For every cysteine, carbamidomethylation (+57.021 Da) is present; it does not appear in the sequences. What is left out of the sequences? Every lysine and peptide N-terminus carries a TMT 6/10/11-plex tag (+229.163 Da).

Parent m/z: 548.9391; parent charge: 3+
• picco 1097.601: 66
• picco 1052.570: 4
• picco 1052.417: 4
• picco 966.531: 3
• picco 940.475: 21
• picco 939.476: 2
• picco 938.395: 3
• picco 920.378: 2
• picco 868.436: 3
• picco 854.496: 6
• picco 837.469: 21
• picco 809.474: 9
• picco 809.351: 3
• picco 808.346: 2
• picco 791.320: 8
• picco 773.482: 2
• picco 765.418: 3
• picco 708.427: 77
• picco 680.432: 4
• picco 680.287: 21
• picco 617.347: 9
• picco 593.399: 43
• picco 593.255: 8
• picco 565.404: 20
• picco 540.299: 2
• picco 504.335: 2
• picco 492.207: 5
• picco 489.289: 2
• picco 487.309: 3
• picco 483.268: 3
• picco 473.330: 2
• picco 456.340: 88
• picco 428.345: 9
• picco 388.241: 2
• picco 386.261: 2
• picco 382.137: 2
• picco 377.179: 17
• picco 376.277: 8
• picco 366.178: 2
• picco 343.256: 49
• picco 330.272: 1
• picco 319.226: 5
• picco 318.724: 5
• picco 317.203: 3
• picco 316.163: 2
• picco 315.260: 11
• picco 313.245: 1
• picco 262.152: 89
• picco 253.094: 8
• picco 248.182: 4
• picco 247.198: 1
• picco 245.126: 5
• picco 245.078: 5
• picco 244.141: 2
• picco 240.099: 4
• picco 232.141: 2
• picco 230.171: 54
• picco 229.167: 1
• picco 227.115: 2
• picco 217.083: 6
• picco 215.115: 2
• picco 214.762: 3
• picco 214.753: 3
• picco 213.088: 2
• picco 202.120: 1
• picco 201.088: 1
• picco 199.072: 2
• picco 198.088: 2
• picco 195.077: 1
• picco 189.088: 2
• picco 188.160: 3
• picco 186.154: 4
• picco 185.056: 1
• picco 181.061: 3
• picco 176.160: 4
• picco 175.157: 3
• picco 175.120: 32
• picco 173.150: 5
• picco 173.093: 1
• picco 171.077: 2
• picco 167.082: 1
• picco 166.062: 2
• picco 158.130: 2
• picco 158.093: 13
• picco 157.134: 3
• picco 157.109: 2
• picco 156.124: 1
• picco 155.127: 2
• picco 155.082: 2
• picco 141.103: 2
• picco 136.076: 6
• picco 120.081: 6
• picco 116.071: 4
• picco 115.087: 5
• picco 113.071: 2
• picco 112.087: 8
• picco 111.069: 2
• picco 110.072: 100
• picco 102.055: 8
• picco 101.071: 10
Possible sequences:
#1 LLHDEQSTDDSR | very high, 99%
Modifications: only the fixed ones; Calculated monoisotopic mass: 1643.7954 Da; Share of listed intensity explained: 74%; From protein: Girdin (CCDC88A, Q3V6T2); Protein's organism: Homo sapiens; Order taken from the database: none
Explained peaks:
Imm-H: 110.072
y2: 262.152
b2: 456.340
b4: 708.427
cleaved tag: 230.171
b1: 343.256
b3: 593.399
y1: 175.120
y6: 680.287
b5: 837.469
a3: 565.404
y3: 377.179
y1-NH3: 158.093
a1: 315.260
Imm-Q: 101.071
a2: 428.345
a5: 809.474
internal-HD: 253.094
y5: 593.255
y7-NH3: 791.320
Imm-R-NH3: 112.087
Imm-E: 102.055
internal-TD: 217.083
y4: 492.207
y2-NH3: 245.126
internal-DE: 245.078
b7: 1052.570
y9: 1052.417
a4: 680.432
b6++: 483.268
y7: 808.346
internal-ST: 189.088
internal-ST-H2O: 171.077
y2-H2O: 244.141
internal-TD-H2O: 199.072
y1-H2O: 157.109
internal-LHD: 366.178
internal-HDE: 382.137

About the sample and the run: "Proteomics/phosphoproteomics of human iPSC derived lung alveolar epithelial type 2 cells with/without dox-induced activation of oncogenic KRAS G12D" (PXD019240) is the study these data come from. The sample was obtained from Homo sapiens. Experimental condition: strain: iPSC line with NKX2-1 GFP and SFTPC tdTomato reporters; material: iPSC-derived alveolar epithelial type 2 cells; genotype: doxycycline-inducible KRAS G12D in AAVS1; extract: whole proteome; tmt mix: doxycycline vs vehicle. Digestion enzyme: trypsin. The mass spectrometer was Q Exactive HF-X. Fragments with a clear isotope pattern were recalculated as singly charged ions.